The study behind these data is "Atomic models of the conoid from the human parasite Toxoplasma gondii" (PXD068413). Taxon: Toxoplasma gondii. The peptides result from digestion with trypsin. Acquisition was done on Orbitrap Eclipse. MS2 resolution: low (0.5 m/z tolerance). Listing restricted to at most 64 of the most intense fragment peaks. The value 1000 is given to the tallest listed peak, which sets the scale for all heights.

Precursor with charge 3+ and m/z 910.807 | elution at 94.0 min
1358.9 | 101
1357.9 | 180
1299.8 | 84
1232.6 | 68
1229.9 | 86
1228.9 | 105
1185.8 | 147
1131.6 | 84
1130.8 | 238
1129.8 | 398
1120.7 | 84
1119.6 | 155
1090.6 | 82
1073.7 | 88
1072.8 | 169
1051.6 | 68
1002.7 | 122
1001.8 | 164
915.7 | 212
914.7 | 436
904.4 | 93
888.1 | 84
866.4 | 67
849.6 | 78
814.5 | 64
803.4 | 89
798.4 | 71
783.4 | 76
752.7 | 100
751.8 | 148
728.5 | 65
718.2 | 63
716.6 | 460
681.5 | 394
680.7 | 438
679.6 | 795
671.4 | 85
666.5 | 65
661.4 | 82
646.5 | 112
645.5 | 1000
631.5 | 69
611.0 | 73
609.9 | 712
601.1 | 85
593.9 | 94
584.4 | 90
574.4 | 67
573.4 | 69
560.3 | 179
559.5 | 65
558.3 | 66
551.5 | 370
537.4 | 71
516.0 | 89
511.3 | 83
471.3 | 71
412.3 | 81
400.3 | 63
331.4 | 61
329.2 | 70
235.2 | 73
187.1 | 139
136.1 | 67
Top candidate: TPEAM(ox)DAASASAVAAAAVGASPPIYIALK [high, 90%]
Molecular formula: C120H196N30O40S | Monoisotopic mass: 2729.3946 Da | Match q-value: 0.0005 | Protein: Cytochrome b5 family heme/steroid binding domain-containing protein (TGME49_276990, A0A125YP82) | Protein positions: 107-135 | Organism: Toxoplasma gondii | Order not shown by the fragments: T1-D6, S9-A12, P22-I26, A27-K29
Ions assigned: 136.1 imm. Y, 331.4 y3, 609.9 b13²⁺, 645.5 b14²⁺, 661.4 b6, 716.6 b16²⁺, 751.8 b17²⁺, 803.4 b8, 914.7 y8, 915.7 y8 isotope, 1001.8 y9, 1002.7 y9 isotope, 1072.8 y10, 1073.7 y10 isotope, 1119.6 b12, 1120.7 b12 isotope, 1129.8 y11, 1130.8 y11 isotope, 1228.9 y12, 1229.9 y12 isotope, 1299.8 y13